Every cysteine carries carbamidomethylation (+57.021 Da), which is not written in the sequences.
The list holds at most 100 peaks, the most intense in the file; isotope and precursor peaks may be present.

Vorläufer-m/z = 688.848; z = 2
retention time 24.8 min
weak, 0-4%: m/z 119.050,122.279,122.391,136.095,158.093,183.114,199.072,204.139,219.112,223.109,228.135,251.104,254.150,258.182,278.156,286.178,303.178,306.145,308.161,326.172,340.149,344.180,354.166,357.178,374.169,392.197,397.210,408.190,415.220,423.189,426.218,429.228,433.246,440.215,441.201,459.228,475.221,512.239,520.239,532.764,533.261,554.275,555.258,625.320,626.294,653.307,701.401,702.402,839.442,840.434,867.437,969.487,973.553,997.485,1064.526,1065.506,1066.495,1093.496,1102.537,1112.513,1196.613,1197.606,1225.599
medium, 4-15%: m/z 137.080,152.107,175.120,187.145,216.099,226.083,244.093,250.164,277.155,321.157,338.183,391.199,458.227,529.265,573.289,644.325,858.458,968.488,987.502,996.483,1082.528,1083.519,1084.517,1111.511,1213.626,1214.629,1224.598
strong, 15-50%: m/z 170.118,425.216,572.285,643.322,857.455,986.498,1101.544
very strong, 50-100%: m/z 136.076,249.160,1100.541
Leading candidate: YLNEK(hib)AFSYR
Probability: 90%
Modifications: hydroxyisobutyrylation on K5
Calculated monoisotopic mass: 1375.6772 Da
Share of listed intensity explained: 86%
Cleavages seen: 9 of 9
Protein: Clathrin coat assembly protein AP180 (Snap91, Q61548)
Residues: 130-139
Stretches of unproven order: none
Identified fragments: 136.076 imm(Y) | 137.080 imm(Y) isotope | 158.093 y1-NH3 | 175.120 y1 | 216.099 internal NE-CO | 219.112 internal AF | 223.109 internal SY-CO | 226.083 internal NE-H2O | 228.135 internal LN | 244.093 internal NE | 249.160 a2 | 250.164 a2 isotope | 251.104 internal SY | 258.182 internal K(hib)A-CO | 277.155 b2 | 278.156 b2 isotope | 286.178 internal K(hib)A | 306.145 internal AFS | 321.157 y2-NH3 | 326.172 internal EK(hib)-H2O | 338.183 y2 | 344.180 internal EK(hib) | 357.178 internal LNE | 374.169 b3-NH3 | 391.199 b3 | 397.210 internal EK(hib)A-H2O | 408.190 y3-NH3 | 415.220 internal EK(hib)A | 425.216 y3 | 426.218 y3 isotope | 429.228 y6++ | 433.246 internal K(hib)AF | 440.215 internal NEK(hib)-H2O | 458.227 internal NEK(hib) | 459.228 internal NEK(hib) isotope | 520.239 b4 | 529.265 internal NEK(hib)A | 554.275 y4-H2O | 555.258 y4-NH3 | 572.285 y4 | 573.289 y4 isotope | 626.294 y5-NH3 | 643.322 y5 | 644.325 y5 isotope | 839.442 y6-H2O | 840.434 y6-NH3 | 857.455 y6 | 858.458 y6 isotope | 968.488 y7-H2O | 969.487 y7-H2O isotope | 986.498 y7 | 987.502 y7 isotope | 1082.528 y8-H2O | 1083.519 y8-NH3 | 1084.517 y8-NH3 isotope | 1100.541 y8 | 1101.544 y8 isotope | 1213.626 y9 | 1214.629 y9 isotope

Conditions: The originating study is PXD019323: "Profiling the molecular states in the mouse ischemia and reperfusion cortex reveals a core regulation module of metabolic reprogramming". In terms of species, the sample is from Mus musculus. Proteolysis: trypsin. Instrument = Q Exactive Plus; fragmentation = HCD.